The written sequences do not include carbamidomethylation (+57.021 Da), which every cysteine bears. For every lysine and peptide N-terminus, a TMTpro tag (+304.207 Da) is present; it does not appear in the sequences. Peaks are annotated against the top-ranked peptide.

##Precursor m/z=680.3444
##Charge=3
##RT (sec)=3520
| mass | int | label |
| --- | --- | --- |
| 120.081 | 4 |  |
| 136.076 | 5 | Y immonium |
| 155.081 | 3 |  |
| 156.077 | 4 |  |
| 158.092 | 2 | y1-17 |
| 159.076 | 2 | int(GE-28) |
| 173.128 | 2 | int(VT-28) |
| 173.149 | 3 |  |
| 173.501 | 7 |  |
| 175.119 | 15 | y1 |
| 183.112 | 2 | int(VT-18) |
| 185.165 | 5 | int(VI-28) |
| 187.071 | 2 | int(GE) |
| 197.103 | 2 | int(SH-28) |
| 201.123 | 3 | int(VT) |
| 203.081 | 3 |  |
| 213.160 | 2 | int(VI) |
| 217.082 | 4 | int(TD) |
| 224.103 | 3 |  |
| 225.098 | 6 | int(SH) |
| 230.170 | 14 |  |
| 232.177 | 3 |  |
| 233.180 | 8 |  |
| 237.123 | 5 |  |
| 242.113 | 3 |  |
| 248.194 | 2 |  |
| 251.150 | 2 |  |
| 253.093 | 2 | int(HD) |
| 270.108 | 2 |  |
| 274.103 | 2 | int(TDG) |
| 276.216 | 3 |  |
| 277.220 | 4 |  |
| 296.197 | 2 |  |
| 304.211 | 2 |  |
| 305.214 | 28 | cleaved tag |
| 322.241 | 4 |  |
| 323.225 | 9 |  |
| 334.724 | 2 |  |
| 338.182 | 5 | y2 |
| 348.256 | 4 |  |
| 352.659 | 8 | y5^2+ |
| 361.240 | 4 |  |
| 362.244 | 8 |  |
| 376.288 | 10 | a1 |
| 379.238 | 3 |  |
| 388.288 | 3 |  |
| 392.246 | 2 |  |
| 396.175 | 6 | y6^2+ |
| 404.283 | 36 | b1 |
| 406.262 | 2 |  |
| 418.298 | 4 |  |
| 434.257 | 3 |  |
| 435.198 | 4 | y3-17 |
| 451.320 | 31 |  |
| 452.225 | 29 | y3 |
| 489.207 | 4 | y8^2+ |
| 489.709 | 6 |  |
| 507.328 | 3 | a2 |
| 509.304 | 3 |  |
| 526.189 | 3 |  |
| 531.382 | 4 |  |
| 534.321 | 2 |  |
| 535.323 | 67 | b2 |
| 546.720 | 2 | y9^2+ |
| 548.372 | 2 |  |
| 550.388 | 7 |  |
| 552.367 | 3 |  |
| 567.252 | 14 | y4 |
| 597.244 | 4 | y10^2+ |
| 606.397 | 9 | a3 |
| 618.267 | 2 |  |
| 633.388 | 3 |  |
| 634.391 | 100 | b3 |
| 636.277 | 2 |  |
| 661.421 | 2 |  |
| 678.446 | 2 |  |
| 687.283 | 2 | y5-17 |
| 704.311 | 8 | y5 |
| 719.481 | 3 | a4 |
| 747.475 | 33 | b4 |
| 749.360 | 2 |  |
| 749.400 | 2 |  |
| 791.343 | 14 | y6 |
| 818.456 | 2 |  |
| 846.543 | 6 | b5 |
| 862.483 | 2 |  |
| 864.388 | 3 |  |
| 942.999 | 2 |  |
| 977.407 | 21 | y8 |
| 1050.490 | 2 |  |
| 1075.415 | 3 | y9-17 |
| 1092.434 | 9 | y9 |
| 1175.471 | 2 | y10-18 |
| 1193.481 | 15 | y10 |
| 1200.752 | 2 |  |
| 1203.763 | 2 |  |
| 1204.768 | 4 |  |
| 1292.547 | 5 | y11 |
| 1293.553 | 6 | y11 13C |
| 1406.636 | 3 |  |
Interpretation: VMVIVTDGESHDNYR
Confidence in the match: 99%
Elemental formula: C81[13C]7H140N22[15N]2O29S
Mass error: -0.0 ppm
Matched intensity: 70%
Bond coverage: 13 of 14
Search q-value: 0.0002
Protein match: Integrin alpha-1 (Itga1, P18614)
Species: Rattus norvegicus

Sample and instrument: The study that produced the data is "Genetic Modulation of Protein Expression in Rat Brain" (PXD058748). organism=Rattus norvegicus. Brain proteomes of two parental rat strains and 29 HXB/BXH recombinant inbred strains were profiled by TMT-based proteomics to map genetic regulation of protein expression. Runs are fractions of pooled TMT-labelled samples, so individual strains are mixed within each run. Digestion was done with trypsin. Tandem mass spectra were obtained on Orbitrap Fusion by means of HCD fragmentation.